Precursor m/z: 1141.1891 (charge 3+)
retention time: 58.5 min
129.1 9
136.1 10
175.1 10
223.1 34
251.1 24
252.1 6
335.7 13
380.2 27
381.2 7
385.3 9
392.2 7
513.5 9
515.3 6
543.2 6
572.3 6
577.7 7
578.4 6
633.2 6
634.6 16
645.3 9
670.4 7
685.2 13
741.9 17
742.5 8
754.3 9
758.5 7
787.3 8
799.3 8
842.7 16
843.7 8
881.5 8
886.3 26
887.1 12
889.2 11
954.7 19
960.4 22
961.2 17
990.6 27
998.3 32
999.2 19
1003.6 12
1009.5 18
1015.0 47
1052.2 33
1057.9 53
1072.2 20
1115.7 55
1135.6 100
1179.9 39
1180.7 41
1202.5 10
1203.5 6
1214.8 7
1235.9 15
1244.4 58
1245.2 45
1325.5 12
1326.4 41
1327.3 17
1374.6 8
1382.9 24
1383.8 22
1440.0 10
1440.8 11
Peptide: SYEYNNYEESFSHSSDLTLQ[Deamidated]QEVPIRER
How sure: 70%
Alternative assignments: SYEYNNYEESFSHSSDLTLQQ[Deamidated]EVPIRER, probability 25%
Protein match: Zinc finger protein 655 (Znf655, Q9CZP3) | Protein positions: 466-493
Annotation for the first candidate:
129.1 9 = unassigned
136.1 10 = imm. Y
175.1 10 = y1
223.1 34 = a2
251.1 24 = b2
252.1 6 = unassigned
335.7 13 = y5(2+)
380.2 27 = b3
381.2 7 = b3 iso1
385.3 9 = y6(2+)
392.2 7 = unassigned
513.5 9 = unassigned
515.3 6 = a4
543.2 6 = b4
572.3 6 = unassigned
577.7 7 = unassigned
578.4 6 = unassigned
633.2 6 = unassigned
634.6 16 = unassigned
645.3 9 = unassigned
670.4 7 = y5
685.2 13 = unassigned
741.9 17 = y12(2+)
742.5 8 = unassigned
754.3 9 = b6-NH3
758.5 7 = unassigned
787.3 8 = y20(3+)
799.3 8 = unassigned
842.7 16 = unassigned
843.7 8 = unassigned
881.5 8 = y7-NH3
886.3 26 = y15(2+)
887.1 12 = unassigned
889.2 11 = unassigned
954.7 19 = unassigned
960.4 22 = unassigned
961.2 17 = unassigned
990.6 27 = unassigned
998.3 32 = y17(2+)
999.2 19 = unassigned
1003.6 12 = unassigned
1009.5 18 = y8-NH3
1015.0 47 = y25(3+)
1052.2 33 = unassigned
1057.9 53 = y26(3+)
1072.2 20 = y18(2+)
1115.7 55 = y19(2+)
1135.6 100 = prec-H2O(3+)
1179.9 39 = y20(2+)
1180.7 41 = unassigned
1202.5 10 = unassigned
1203.5 6 = unassigned
1214.8 7 = unassigned
1235.9 15 = unassigned
1244.4 58 = y21(2+)
1245.2 45 = unassigned
1325.5 12 = unassigned
1326.4 41 = y22(2+)
1327.3 17 = unassigned
1374.6 8 = unassigned
1382.9 24 = unassigned
1383.8 22 = unassigned
1440.0 10 = y24(2+)
1440.8 11 = unassigned

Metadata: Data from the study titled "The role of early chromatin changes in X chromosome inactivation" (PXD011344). The origin of the sample is Mus musculus. Experimental condition: strain: TX1072 female embryonic stem cell line or derived clone; material: embryonic stem cell nuclear extract; extract: anti-FLAG immunoprecipitation, on-bead digest. Proteolysis: trypsin. Acquisition details: instrument Orbitrap Fusion, fragmentation HCD. Fragment masses are of low resolution, good to about 0.5 m/z.